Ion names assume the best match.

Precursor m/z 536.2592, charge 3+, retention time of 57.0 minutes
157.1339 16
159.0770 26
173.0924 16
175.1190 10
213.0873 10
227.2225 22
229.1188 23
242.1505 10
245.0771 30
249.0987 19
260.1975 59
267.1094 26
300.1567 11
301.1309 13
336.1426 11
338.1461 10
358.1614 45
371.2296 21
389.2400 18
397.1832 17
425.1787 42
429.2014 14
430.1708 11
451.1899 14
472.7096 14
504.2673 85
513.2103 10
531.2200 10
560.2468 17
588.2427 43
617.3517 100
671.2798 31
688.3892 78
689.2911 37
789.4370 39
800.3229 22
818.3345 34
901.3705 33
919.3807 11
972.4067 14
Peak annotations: 159.0770: b2+; 173.0924: internal-TA; 229.1188: internal-LD; 245.0771: internal-DE; 249.0987: internal-EH-H2O; 260.1975: y2+; 267.1094: internal-EH; 300.1567: internal-ALD; 301.1309: internal-HY; 336.1426: b6-H2O++; 338.1461: internal-AEH; 358.1614: internal-LDE; 371.2296: y3-H2O+; 389.2400: y3+; 397.1832: a4+; 425.1787: b4+; 429.2014: internal-ALDE; 430.1708: internal-EHY; 451.1899: b8-H2O++; 504.2673: y4+; 531.2200: internal-EHYT; 560.2468: a5+; 588.2427: b5+; 617.3517: y5+; 671.2798: b6-H2O+; 688.3892: y6+; 689.2911: b6+; 789.4370: y7+; 800.3229: b7-H2O+; 818.3345: b7+; 901.3705: b8-H2O+; 919.3807: b8+; 972.4067: b9-H2O+
Proposed peptides: {"SAEHYTETALDEIK": "99%"}
Formula: C69H107N17O27; Cleavages seen: 10 of 13; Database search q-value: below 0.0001

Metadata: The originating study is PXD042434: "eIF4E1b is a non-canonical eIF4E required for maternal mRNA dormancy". Taxon: Danio rerio. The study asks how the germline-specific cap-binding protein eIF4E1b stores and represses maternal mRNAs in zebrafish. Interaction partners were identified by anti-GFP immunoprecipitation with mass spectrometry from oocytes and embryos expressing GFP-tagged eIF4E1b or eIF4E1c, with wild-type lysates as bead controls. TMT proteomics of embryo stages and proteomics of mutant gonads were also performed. The protease here was trypsin. The fragmentation method was HCD.